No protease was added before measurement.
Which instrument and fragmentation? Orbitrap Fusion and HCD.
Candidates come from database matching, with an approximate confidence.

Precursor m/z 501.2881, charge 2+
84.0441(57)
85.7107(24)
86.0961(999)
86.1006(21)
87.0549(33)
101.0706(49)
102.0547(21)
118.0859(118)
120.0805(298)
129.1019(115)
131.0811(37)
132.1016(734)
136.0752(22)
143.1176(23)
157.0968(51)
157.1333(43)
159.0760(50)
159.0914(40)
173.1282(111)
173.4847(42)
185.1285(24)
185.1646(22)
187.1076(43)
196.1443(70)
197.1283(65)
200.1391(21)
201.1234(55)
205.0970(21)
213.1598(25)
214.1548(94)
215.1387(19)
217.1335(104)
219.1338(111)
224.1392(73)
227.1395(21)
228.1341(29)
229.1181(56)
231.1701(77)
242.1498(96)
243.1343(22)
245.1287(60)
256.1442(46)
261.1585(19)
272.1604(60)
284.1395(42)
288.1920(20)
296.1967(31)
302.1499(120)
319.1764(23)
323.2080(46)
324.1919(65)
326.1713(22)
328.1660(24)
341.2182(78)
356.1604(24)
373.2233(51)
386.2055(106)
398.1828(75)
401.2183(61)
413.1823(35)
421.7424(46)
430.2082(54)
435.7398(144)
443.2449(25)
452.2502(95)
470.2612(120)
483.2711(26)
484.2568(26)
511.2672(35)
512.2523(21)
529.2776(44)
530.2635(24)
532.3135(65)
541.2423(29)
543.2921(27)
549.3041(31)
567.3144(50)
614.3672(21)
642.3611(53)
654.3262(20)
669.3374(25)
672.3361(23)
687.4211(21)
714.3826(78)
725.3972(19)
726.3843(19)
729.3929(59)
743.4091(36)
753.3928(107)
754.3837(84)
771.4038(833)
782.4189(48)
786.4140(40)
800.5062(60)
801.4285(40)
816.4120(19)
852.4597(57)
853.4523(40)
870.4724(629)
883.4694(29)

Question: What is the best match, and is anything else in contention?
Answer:
- QLVEPFGVI - 99%

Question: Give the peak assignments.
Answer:
| m/z | ion |
|---|---|
| 84.04 | immonium E-H2O |
| 86.10 | immonium L/I |
| 101.07 | a1 |
| 102.05 | immonium E |
| 120.08 | immonium F |
| 129.10 | int(GV-CO) |
| 132.10 | y1 |
| 157.10 | int(GV) |
| 201.12 | int(VE-CO) |
| 205.10 | int(FG) |
| 213.16 | y2-H2O |
| 214.15 | a2 |
| 217.13 | int(PF-CO) |
| 224.14 | b2-H2O |
| 229.12 | int(VE) |
| 231.17 | y2 |
| 242.15 | b2 |
| 245.13 | int(PF) |
| 288.19 | y3 |
| 302.15 | int(PFG) |
| 323.21 | b3-H2O |
| 324.19 | b3-NH3 |
| 326.17 | int(VEP) |
| 341.22 | b3 |
| 401.22 | int(PFGV) |
| 452.25 | b4-H2O |
| 470.26 | b4 |
| 532.31 | y5 |
| 549.30 | b5-H2O |
| 567.31 | b5 |
| 714.38 | b6 |
| 743.41 | a7 |
| 753.39 | b7-H2O |
| 754.38 | b7-NH3 |
| 771.40 | b7 |
| 852.46 | b8-H2O |
| 853.45 | b8-NH3 |
| 870.47 | b8 |

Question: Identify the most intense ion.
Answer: The ion at m/z 86.0961 is immonium L/I, corresponding to the immonium ion of leucine or isoleucine.